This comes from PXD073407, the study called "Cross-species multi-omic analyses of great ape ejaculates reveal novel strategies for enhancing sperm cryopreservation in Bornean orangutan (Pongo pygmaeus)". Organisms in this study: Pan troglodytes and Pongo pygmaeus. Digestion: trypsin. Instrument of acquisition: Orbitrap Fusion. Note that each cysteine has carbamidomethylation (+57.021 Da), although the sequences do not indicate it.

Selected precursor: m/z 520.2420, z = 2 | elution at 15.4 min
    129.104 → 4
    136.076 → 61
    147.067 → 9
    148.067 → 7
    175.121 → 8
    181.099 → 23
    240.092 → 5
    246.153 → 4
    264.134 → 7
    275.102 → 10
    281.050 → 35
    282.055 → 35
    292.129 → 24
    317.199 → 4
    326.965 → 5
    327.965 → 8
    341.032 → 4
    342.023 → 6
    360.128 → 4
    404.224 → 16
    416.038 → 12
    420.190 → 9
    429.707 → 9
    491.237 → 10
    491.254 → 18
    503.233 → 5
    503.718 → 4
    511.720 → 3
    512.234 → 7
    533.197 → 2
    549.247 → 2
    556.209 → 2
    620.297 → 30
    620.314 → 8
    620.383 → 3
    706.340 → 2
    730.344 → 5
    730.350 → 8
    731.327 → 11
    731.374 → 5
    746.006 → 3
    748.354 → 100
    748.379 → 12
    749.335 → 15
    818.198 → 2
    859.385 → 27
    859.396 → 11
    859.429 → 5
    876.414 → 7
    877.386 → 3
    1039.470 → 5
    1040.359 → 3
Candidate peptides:
- YQQESSAAR (prob. 99%)
PTMs: none
Formula: C42H66N14O17
Calculated monoisotopic mass: 1038.4730 Da
Mass error: -3.4 ppm
Intensity explained: 57%
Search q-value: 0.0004
Source protein: Semenogelin-2 (SEMG2, P0C7A5)
Protein positions: 545-553
Protein's organism: Pongo pygmaeus
Measured neutral mass: 1038.469 Da
Assignments: 136.076 [immonium Y]; 175.121 [y(1)]; 246.153 [y(2)]; 264.134 [a(2)]; 275.102 [b(2)-NH3]; 292.129 [b(2)]; 317.199 [y(3)]; 404.224 [y(4)]; 420.190 [b(3)]; 429.707 [y(8)-H2O^2]; 491.254 [y(5)]; 620.297 [y(6)]; 730.350 [y(7)-H2O]; 731.327 [y(7)-NH3]; 748.354 [y(7)]; 859.385 [y(8)-NH3]; 876.414 [y(8)]; 1039.470 [prec]